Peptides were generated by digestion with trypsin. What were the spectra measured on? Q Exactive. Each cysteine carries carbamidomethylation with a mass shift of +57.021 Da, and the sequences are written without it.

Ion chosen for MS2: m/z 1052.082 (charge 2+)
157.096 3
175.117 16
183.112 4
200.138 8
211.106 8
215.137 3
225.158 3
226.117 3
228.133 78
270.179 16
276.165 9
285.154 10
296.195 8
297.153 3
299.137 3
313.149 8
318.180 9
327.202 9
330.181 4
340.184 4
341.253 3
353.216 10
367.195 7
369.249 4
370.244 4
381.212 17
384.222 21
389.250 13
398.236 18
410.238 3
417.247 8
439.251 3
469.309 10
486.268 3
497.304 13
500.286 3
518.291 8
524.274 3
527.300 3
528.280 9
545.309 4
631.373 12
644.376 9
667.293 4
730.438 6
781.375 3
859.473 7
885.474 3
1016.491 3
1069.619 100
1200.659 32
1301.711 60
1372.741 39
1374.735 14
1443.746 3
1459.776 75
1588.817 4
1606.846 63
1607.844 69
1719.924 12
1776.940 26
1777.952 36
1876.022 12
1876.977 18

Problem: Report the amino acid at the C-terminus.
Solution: Residue: arginine (R).

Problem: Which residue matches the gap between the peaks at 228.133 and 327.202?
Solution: gap=99.069; residue=valine (V); residue mass=99.068

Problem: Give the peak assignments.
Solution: 175.117 is y1 +R | 276.165 is y2 +T | 389.250 is y3 +I | 518.291 is y4 +E | 631.373 is y5 +L | 730.438 is y6 +V | 859.473 is y7 +E | 1069.619 is y9 +PI | 1200.659 is y10 +M | 1301.711 is y11 +T | 1372.741 is y12 +A | 1459.776 is y13 +S | 1606.846 is y14 +F | 1719.924 is y15 +L | 1776.940 is y16 +G | 1876.022 is y17 +V | 228.133 is b2 +VQ | 327.202 is b3 +V | 384.222 is b4 +G | 497.304 is b5 +L | 644.376 is b6 +F | 500.286 is y4-H2O | 1588.817 is y14-H2O | 211.106 is b2-NH3 | 367.195 is b4-NH3 | 885.474 is b9-H2O | 200.138 is a2 | 469.309 is a5 | 157.096 is internal VG | 215.137 is internal IT | 270.179 is internal VGL | 285.154 is internal QVG | 318.180 is internal GLF | 340.184 is internal PIE | 398.236 is internal QVGL | 417.247 is internal VGLF | 439.251 is internal PIEV | 1607.844 is y14 13C | 1777.952 is y16 13C

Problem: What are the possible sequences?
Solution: VQVGLFSATMPIEVLEITR, 99%